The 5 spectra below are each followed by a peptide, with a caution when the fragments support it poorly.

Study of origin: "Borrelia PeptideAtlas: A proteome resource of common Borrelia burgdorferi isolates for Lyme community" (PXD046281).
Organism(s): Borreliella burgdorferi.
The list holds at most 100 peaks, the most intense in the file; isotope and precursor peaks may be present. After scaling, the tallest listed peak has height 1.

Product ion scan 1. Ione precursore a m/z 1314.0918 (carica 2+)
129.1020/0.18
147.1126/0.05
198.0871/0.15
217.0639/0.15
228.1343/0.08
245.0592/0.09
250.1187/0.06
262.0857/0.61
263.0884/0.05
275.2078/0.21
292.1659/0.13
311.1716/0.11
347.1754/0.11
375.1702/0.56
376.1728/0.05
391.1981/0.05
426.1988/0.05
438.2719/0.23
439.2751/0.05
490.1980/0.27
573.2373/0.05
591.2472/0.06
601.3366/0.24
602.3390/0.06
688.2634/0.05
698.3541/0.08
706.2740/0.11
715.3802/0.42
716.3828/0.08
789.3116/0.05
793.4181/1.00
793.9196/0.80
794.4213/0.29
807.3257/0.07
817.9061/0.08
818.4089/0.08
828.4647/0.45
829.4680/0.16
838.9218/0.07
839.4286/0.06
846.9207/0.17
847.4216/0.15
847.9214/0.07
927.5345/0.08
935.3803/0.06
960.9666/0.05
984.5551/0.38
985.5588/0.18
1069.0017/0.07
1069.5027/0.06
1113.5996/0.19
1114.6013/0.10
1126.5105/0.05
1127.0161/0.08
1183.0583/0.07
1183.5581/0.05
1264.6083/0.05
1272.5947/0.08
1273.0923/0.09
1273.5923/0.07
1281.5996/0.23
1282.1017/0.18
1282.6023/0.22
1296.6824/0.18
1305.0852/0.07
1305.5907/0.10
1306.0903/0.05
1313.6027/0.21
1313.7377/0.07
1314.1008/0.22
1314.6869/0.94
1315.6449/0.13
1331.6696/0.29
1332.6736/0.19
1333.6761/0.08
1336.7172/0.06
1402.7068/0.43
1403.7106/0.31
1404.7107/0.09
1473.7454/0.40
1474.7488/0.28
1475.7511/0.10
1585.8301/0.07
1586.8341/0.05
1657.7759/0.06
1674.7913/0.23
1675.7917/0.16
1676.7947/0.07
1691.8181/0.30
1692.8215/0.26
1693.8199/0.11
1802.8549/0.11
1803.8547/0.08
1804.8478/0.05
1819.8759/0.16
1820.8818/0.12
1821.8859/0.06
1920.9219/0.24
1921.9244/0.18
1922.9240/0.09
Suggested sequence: not identified

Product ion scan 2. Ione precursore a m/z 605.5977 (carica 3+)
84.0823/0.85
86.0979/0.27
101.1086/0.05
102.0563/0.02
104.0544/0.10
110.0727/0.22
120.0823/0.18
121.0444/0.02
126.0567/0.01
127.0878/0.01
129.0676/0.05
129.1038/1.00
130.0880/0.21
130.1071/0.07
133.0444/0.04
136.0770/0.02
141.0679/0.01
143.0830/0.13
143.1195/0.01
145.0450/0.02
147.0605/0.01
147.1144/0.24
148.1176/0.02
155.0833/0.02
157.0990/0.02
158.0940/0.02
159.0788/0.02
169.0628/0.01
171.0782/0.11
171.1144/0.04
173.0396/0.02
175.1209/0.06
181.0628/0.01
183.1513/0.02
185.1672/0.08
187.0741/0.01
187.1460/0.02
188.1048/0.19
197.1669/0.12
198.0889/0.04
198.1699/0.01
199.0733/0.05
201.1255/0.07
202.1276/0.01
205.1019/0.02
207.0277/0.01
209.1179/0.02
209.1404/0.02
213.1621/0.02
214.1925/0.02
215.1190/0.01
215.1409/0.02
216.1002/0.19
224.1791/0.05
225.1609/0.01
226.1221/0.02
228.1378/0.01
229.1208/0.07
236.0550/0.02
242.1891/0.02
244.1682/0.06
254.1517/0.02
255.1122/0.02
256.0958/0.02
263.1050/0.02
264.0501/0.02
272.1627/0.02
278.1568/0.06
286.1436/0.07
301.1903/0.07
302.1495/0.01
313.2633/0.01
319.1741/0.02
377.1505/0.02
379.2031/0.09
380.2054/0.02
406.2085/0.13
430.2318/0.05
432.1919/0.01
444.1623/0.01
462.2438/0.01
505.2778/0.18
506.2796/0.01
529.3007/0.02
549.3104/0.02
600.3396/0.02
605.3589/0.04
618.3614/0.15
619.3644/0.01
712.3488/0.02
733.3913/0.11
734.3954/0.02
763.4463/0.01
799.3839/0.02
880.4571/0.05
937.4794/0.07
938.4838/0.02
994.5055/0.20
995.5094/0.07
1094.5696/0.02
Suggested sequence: no confident match

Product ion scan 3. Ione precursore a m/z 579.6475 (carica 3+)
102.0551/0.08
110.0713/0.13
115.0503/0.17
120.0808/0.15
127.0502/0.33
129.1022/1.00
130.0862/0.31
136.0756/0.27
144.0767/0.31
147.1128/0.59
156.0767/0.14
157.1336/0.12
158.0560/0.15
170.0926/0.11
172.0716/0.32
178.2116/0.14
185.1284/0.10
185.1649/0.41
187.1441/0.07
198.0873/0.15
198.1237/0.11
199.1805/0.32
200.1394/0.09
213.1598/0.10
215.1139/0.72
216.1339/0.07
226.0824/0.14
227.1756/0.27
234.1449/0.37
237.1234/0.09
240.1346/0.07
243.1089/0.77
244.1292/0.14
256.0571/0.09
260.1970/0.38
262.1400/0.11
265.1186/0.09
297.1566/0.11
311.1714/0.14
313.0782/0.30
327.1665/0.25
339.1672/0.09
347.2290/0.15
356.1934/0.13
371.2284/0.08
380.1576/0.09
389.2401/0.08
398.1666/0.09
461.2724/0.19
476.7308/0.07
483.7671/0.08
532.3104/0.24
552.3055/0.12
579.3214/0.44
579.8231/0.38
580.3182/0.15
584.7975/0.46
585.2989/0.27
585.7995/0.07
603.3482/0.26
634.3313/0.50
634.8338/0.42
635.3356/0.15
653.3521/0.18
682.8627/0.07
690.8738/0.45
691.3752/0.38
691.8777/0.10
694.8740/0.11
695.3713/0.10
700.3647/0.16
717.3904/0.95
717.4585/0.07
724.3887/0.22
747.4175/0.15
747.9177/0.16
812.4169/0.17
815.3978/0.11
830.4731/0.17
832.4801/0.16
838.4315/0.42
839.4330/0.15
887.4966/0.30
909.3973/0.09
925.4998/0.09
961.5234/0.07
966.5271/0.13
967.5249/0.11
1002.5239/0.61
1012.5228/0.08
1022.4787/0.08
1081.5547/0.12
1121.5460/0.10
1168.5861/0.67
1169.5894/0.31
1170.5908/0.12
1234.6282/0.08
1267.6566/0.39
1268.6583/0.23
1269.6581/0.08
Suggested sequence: unknown

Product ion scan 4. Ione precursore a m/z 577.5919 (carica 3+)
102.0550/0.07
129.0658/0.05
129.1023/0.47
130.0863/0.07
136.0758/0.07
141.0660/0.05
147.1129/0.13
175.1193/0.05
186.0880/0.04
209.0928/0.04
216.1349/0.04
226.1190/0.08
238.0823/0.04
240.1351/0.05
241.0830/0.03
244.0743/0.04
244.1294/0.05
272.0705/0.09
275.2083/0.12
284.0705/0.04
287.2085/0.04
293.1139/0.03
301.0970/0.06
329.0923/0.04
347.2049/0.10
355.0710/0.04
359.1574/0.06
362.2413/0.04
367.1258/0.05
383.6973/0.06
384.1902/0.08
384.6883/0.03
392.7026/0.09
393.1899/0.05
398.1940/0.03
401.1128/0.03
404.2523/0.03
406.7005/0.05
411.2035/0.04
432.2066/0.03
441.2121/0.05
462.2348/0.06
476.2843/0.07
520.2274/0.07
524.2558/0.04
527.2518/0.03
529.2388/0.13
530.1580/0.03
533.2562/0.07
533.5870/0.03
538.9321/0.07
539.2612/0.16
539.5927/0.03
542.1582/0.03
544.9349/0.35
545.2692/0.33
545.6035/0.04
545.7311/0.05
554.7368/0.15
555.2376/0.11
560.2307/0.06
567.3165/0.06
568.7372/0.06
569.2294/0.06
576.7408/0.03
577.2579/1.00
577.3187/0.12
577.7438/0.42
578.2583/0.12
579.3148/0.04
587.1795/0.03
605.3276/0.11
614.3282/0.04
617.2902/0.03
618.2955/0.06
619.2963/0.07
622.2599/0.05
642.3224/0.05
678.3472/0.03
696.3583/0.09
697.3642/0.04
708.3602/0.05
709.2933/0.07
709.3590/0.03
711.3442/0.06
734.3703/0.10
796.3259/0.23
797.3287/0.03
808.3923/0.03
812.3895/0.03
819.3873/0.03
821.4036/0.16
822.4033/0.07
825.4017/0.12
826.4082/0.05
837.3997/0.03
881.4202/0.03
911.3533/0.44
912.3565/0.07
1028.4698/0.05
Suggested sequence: N[Deamidated]REQLS[Phospho]TSEENSKK (prob. 0.70); or NREQ[Deamidated]LS[Phospho]TSEENSKK (prob. 0.20); or NREQ[Deamidated]LST[Phospho]SEENSKK (prob. 0.05)
Same sequence; the site is what is uncertain.
Peaks accounted for under the best match:
ion	m/z
y1 +K	147.1129
y2 +K	275.2083
y3 +S	362.2413
y4 +N	476.2843
y5 +E	605.3276
y6 +E	734.3703
y7 +S	821.4036
y7²⁺	411.2035
b4	529.2388
b5 +L	642.3224
y1-H2O	129.1023
y1-NH3	130.0863
b6-H3PO4	711.3442
b7-H3PO4	812.3895
b7-H3PO4²⁺	406.7005
b9-H3PO4	1028.4698
a5	614.3282
precursor-H3PO4³⁺	544.9349
E immonium	102.0550
precursor-H3PO4³⁺ iso1	545.2692
precursor-H3PO4³⁺ iso2	545.6035
y7 iso1	822.4033

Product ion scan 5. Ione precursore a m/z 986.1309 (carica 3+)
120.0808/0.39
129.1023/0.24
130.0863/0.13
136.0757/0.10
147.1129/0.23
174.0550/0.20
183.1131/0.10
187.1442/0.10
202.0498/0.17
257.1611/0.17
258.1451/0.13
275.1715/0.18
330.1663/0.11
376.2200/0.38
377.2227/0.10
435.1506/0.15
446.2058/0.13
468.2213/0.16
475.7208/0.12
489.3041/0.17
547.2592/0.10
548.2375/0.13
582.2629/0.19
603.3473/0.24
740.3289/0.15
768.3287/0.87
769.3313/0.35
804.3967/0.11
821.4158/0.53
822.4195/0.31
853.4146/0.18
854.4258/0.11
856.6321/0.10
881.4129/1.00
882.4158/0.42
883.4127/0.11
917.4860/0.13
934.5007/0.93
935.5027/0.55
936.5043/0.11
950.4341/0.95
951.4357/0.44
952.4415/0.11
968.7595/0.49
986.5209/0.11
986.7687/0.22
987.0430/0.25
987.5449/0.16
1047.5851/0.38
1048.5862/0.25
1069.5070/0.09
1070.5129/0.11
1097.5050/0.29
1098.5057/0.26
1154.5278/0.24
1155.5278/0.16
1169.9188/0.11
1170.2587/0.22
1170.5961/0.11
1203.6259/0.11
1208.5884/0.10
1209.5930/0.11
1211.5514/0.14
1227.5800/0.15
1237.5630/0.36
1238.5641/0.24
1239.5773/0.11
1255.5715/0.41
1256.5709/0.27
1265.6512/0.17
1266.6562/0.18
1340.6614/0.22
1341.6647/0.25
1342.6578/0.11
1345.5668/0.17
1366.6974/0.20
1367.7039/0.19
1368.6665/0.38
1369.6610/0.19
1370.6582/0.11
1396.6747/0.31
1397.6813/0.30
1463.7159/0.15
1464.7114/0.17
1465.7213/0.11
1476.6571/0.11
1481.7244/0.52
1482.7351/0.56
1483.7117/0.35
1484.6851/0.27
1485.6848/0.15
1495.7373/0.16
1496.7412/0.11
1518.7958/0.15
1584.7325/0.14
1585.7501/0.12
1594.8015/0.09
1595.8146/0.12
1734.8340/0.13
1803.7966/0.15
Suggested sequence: not identified